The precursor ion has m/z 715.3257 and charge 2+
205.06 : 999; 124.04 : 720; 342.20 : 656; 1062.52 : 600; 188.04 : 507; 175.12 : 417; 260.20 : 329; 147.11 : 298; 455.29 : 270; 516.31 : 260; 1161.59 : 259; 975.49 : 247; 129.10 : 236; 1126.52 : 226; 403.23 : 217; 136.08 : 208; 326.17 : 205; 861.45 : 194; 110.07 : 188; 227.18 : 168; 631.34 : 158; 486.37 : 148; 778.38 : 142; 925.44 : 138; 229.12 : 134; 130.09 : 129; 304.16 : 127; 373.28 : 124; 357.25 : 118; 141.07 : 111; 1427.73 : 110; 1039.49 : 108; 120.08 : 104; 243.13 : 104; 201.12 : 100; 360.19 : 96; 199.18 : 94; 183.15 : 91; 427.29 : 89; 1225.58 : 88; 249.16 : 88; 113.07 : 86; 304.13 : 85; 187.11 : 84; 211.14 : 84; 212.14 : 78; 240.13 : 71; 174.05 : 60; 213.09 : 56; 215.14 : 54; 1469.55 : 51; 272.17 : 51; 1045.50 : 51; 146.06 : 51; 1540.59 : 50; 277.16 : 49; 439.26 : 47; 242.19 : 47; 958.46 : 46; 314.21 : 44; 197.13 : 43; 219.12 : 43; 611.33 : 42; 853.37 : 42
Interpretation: GM(ox)VSNFM(ox)DIVER
How sure: confident
Modifications: oxidation on M2 and oxidation on M7; Calculated mass: 1428.6377 Da; Explained intensity: 48%; Precursor neutral mass: 1428.637 Da
Ions assigned: 120.08 imm F, 141.07 b2-64, 175.12 y1, 205.06 b2, 240.13 b3-64, 304.13 b3, 304.16 y2, 342.20 int. IVE, 403.23 y3, 516.31 y4, 631.34 y5, 778.38 y6, 861.45 y7-64, 925.44 y7, 975.49 y8-64, 1039.49 y8, 1062.52 y9-64, 1126.52 y9, 1161.59 y10-64, 1225.58 y10

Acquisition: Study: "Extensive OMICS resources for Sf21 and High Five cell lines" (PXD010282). The study's record names Spodoptera frugiperda and Trichoplusia ni. Sample details: strain: Sf21; material: cells; extract: tryptic peptides, high pH reversed-phase prefractionated; method: MaxQuant Andromeda peak list, HCD FTMS. The proteins underwent trypsin digestion. These are deconvoluted peaks, so an ion of higher charge, the precursor included, can appear at its 1+ m/z.